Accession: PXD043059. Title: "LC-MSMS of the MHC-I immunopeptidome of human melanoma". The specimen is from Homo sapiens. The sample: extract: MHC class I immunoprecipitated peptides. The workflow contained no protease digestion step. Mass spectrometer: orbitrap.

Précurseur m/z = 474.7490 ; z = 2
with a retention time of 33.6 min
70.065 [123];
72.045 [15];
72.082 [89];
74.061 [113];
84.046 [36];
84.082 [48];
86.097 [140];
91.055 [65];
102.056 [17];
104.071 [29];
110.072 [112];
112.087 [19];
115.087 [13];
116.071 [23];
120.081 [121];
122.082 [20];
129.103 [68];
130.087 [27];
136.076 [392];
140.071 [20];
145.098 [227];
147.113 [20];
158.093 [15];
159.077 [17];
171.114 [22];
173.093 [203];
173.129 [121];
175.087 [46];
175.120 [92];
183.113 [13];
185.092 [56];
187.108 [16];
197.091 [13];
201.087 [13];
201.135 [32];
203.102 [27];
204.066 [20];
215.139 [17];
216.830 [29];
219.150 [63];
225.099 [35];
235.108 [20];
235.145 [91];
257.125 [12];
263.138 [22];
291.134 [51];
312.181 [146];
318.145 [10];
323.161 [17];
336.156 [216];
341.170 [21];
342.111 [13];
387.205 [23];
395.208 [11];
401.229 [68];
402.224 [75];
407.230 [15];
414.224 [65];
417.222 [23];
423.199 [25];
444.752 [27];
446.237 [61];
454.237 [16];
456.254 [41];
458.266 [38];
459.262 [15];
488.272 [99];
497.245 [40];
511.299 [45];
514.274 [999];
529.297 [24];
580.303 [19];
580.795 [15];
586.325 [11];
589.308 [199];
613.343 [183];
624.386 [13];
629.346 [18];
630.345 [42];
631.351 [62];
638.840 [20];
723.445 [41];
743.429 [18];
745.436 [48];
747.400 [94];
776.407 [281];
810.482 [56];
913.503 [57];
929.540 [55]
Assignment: TAYVPNAGR
Chance of being right: 0.99
Mods: none | Elemental formula: C41H65N13O13 | Theoretical neutral mass: 947.4825 Da | Mass error: +1.0 ppm | Bond coverage: 5 of 8 | Measured neutral mass: 947.483 Da | Order taken from the database: T1-A2, N6-G8
Assignments: 70.065 is imm P, 72.082 is imm V, 74.061 is a1, 112.087 is imm R-NH3, 136.076 is imm Y, 145.098 is a2, 158.093 is y1-NH3, 173.093 is b2, 175.120 is y1, 235.108 is int AY, 235.145 is int YV-CO, 263.138 is int YV, 318.145 is b3-H2O, 336.156 is b3, 417.222 is y4, 497.245 is y5-NH3, 514.274 is y5, 613.343 is y6, 776.407 is y7